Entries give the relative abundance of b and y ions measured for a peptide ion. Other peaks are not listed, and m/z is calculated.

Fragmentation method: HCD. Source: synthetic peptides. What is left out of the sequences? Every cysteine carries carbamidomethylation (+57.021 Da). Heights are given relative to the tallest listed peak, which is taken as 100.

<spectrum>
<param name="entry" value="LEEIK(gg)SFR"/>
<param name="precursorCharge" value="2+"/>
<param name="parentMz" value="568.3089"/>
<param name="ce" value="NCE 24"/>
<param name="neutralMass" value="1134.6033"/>
<mass>175.119 243.134 322.187 326.182 372.177 382.724 409.219 447.246 485.261 511.767 651.357 727.398 764.441 814.430 893.484 961.499 1022.527</mass>
<ab>9 67 8 1 36 5 37 25 11 25 52 14 34 4 100 3 18</ab>
<label>"y1+" "b2+" "y2+" "y4++" "b3+" "y5++" "y3+" "y6++" "b4+" "y7++" "y4+" "b5+" "y5+" "b6+" "y6+" "b7+" "y7+"</label>
</spectrum>

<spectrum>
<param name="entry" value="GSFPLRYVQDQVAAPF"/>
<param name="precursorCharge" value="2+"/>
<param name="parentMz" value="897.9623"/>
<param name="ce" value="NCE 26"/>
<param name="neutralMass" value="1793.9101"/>
<mass>263.139 334.176 405.213 582.296 646.325 658.367 695.859 731.378 766.896 920.499 1048.557 1163.584 1291.643 1390.711 1461.749 1532.786</mass>
<ab>100 13 1 1 10 1 10 10 7 3 3 3 3 5 8 39</ab>
<label>"y2+" "y3+" "y4+" "b10++" "b11++" "b6+" "b12++" "b13++" "b14++" "b8+" "b9+" "b10+" "b11+" "b12+" "b13+" "b14+"</label>
</spectrum>

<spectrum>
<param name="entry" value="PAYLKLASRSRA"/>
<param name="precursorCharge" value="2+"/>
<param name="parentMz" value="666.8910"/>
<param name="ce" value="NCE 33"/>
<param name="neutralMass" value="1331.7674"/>
<mass>169.097 332.160 333.188 444.772 445.245 501.314 573.340 576.321 582.846 618.365 622.367 647.358 686.424 760.442 888.537 1001.621</mass>
<ab>57 100 8 10 20 9 14 7 24 13 61 14 11 11 20 7</ab>
<label>"b2+" "b3+" "y3+" "y8++" "b4+" "y9++" "b5+" "y5+" "y10++" "y11++" "b11++" "y6+" "b6+" "y7+" "y8+" "y9+"</label>
</spectrum>

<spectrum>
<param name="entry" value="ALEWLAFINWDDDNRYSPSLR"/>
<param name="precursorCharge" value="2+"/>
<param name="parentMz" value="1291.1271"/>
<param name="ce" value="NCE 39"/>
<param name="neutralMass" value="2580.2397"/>
<mass>175.119 185.128 314.171 472.288 500.250 559.320 611.794 613.334 669.308 684.372 722.383 831.440 992.527 1107.554 1134.545</mass>
<ab>74 95 100 47 56 30 49 20 13 38 34 13 47 15 9</ab>
<label>"y1+" "b2+" "b3+" "y4+" "b4+" "y5+" "y10++" "b5+" "y11++" "b6+" "y6+" "b7+" "y8+" "y9+" "y18++"</label>
</spectrum>